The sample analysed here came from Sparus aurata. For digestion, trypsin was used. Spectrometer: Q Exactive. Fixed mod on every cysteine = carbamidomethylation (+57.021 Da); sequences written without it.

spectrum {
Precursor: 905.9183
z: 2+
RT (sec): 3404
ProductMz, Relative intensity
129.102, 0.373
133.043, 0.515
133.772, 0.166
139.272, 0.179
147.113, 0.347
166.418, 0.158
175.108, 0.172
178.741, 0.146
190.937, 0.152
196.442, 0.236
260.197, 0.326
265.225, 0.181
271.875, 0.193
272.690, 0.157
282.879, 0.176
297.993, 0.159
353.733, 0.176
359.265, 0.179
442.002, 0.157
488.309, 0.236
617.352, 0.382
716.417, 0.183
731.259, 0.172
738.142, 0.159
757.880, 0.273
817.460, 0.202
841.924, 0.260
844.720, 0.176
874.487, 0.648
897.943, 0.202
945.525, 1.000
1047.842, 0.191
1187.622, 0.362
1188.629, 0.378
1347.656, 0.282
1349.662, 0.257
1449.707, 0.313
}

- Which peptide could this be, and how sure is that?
  TTCTCNQAGTVEEVLK (confident, 99%)

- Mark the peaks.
  y1-H2O = 129.10; imm C(cam) = 133.04; y1 = 147.11; a2 = 175.11; y2 = 260.20; y3 = 359.27; y4 = 488.31; y5 = 617.35; y6 = 716.42; y7 = 817.46; y8 = 874.49; y9 = 945.53; y11 = 1187.62; y11 isotope = 1188.63; y12 = 1347.66

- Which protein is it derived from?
  Protein FAM111A-like (LOC115594854, A0A671VMC5), residues 79 to 94.

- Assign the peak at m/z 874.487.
  The annotation at m/z 874.487 is y8, which stands for the last 8 residues (GTVEEVLK), charge 1+.